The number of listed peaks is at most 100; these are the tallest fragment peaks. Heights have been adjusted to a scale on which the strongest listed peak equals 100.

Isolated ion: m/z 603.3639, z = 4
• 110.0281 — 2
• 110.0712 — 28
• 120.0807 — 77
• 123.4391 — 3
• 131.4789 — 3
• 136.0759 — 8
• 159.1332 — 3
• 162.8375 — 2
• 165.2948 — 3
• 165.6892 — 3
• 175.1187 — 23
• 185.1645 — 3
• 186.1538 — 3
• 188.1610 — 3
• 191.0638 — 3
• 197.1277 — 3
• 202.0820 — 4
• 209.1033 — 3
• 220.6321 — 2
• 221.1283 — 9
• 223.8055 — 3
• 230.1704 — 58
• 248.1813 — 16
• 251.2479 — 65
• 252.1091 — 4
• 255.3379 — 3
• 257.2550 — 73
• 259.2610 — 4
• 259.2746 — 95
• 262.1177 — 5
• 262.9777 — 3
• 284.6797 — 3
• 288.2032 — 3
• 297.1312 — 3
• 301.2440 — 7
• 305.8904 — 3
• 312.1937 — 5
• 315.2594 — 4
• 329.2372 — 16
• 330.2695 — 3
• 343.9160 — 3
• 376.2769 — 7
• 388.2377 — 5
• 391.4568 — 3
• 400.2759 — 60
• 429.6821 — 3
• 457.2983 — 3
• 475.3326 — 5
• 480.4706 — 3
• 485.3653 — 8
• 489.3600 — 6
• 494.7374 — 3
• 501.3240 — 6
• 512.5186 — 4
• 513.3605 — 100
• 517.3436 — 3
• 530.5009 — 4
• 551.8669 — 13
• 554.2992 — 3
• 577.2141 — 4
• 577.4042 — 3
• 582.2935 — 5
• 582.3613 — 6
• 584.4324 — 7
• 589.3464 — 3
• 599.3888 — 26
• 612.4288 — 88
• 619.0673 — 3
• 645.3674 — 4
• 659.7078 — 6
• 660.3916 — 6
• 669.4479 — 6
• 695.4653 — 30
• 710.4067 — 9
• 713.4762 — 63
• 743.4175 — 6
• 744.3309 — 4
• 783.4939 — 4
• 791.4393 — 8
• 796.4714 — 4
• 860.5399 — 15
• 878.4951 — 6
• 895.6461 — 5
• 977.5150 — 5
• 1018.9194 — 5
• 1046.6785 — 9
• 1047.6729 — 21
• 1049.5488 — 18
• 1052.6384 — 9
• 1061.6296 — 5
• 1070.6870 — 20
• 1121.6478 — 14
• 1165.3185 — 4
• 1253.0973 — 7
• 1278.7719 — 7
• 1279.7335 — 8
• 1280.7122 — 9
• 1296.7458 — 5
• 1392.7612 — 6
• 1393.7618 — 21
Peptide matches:
#1 (tmt)-VALVTFNSAAHNK(tmt)PTLIR [almost certain, 99%]
Chemical formula: C104[13C]8H186N28[15N]2O28
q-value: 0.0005
Observed mass: 2409.426 Da
Residues whose order the peaks leave open: N7-S8, A10-H11, N12-K13, P14-L16
Peak assignments: 110.0712 immonium H; 120.0807 immonium F; 175.1187 y1; 202.0820 internal NS; 209.1033 internal AH; 230.1704 tag ion; 252.1091 internal HN; 262.1177 internal FN; 288.2032 y2; 301.2440 a1; 312.1937 internal PTL; 329.2372 b1; 400.2759 b2; 485.3653 a3; 513.3605 b3; 582.3613 y5-NH3; 584.4324 a4; 599.3888 y5; 612.4288 b4; 669.4479 internal K(tmt)PTL; 695.4653 b5-H2O; 713.4762 b5; 860.5399 b6; 1061.6296 b8; 1070.6870 y7; 1278.7719 y9

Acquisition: This sample is of Mytilus galloprovincialis origin. Sample conditions: run type: fraction series; material: gills; mixed conditions: control, solvent control (acetone) and TDCPP 10 µg/L at 7 and 28 days; extract: high pH reversed-phase peptide fraction; fraction: fraction 8. The peptides result from digestion with trypsin. MS instrument: LTQ Orbitrap Elite.